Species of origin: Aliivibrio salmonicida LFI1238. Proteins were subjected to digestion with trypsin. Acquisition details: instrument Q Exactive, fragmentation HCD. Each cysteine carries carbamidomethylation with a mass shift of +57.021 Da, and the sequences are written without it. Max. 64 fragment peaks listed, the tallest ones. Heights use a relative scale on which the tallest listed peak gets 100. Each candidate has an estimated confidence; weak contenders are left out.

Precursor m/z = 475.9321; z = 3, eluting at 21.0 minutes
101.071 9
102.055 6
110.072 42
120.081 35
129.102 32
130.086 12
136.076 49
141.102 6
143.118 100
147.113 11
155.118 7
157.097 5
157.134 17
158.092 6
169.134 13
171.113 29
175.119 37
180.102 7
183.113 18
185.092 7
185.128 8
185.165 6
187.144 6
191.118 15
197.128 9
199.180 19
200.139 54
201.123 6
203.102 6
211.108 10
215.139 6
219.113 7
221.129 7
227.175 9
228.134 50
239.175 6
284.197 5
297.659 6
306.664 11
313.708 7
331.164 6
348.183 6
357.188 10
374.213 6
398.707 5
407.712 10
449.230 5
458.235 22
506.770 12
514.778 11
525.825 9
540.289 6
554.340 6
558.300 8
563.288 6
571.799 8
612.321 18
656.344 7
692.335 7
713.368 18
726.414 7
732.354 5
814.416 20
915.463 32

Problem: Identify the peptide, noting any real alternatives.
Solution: GLLNITTTHTQAR
Probability correct: 99%

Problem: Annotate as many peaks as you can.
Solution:
143.118: a2+
200.139: int. LN-CO
228.134: int. LN
110.072: immonium H
175.119: y1+
915.463: y8+
171.113: b2+
458.235: y8++
814.416: y7+
199.180: int. LL-CO
612.321: y5+
713.368: y6+
514.778: y9++
306.664: y5++
407.712: y7++
357.188: y6++
197.128: int. IT-H2O
227.175: int. LL
101.071: immonium Q
571.799: y10++
185.092: int. TT-H2O
158.092: y1-NH3+
374.213: y3+
215.139: int. IT
187.144: int. IT-CO
203.102: int. TT
348.183: y6-H2O++
297.659: y5-H2O++
563.288: y10-NH3++
398.707: y7-H2O++
449.230: y8-H2O++
284.197: b3+

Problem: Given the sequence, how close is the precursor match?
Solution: The calculated m/z is 475.9318, so the error is +0.6 ppm.

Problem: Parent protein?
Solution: HTH-type transcriptional regulator CysB (cysB, B6EMI8), residues 93 to 105.